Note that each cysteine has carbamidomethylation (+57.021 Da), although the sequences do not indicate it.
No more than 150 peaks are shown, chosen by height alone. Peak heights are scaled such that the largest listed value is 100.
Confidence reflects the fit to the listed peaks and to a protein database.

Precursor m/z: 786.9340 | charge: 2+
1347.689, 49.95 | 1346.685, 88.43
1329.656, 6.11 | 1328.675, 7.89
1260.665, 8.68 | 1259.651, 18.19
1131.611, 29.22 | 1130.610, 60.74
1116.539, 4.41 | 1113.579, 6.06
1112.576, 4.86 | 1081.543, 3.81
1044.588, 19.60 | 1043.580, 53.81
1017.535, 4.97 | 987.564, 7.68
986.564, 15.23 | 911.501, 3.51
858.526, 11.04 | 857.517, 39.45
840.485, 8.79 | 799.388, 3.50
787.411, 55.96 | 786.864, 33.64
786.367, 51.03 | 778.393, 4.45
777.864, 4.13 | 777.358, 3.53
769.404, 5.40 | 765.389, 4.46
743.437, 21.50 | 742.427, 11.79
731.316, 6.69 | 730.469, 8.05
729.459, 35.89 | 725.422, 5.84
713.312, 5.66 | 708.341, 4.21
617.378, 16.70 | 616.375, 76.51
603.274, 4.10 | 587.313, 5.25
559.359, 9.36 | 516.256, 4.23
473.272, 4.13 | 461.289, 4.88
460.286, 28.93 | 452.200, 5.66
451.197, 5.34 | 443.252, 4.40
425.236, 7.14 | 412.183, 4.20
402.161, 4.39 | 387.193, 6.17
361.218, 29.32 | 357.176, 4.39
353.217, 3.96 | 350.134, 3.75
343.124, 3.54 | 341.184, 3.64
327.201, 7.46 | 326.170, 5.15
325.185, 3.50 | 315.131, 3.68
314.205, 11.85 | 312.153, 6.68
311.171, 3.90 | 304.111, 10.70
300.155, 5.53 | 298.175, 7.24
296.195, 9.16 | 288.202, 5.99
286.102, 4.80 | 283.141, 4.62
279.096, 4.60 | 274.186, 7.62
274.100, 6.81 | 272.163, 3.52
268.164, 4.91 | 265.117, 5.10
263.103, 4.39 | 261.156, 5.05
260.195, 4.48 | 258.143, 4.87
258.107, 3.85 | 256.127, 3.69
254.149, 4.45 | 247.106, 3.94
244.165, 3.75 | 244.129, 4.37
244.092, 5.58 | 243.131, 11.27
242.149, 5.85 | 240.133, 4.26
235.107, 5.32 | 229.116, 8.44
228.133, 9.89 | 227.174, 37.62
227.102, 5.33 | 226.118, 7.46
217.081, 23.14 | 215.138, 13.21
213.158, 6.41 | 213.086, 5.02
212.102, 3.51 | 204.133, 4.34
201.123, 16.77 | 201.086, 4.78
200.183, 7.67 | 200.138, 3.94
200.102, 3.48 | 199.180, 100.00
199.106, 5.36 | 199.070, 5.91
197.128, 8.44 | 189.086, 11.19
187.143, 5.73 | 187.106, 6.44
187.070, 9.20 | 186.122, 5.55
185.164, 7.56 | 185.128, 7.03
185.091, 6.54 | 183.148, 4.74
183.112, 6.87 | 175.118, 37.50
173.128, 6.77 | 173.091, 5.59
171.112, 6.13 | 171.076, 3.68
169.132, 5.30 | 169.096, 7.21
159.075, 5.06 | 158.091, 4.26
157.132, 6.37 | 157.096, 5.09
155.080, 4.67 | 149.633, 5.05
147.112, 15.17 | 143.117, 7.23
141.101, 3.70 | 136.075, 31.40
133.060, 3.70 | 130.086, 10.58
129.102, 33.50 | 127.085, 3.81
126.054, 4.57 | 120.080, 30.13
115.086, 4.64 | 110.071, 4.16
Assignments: 175.12 y1 +R, 274.19 y2 +V, 361.22 y3 +S, 460.29 y4 +V, 559.36 y5 +V, 616.38 y6 +G, 729.46 y7 +L, 857.52 y8 +Q, 986.56 y9 +E, 1043.58 y10 +G, 1130.61 y11 +S, 1259.65 y12 +E, 1346.69 y13 +S, 227.17 b2 +LI, 314.21 b3 +S, 443.25 b4 +E, 1113.58 b11, 158.09 y1-NH3, 840.49 y8-NH3, 1328.68 y13-H2O, 1329.66 y13-NH3, 296.20 b3-H2O, 425.24 b4-H2O, 199.18 a2, 129.10 GV-CO internal, 143.12 LG-CO internal, 157.10 GV internal, 159.08 GE-CO internal, 169.10 VS-H2O internal, 171.11 LG internal, 173.13 IS-CO internal, 183.11 IS-H2O internal, 187.07 GE internal, 187.11 VS internal, 189.09 SE-CO internal, 199.07 SE-H2O internal, 201.12 IS internal, 217.08 SE internal, 242.15 QL internal, 258.11 EQ internal, 274.10 ESG internal, 286.10 SES-H2O internal, 304.11 SES internal, 315.13 GEQ internal, 402.16 SGEQ internal, 200.18 a2 isotope, 461.29 y4 isotope, 617.38 y6 isotope, 730.47 y7 isotope, 858.53 y8 isotope, 987.56 y9 isotope, 1044.59 y10 isotope, 1131.61 y11 isotope, 1260.67 y12 isotope, 1347.69 y13 isotope
Proposed sequence: LISESGEQLGVVSVR
Est. probability: 99%
Formula: C67H117N19O24
Backbone bonds with an ion: 13 of 14
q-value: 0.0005
Precursor neutral mass: 1571.853 Da
Stretches of unproven order: none

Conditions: Proteolysis was carried out with trypsin. Acquisition details: instrument Q Exactive Plus, fragmentation HCD.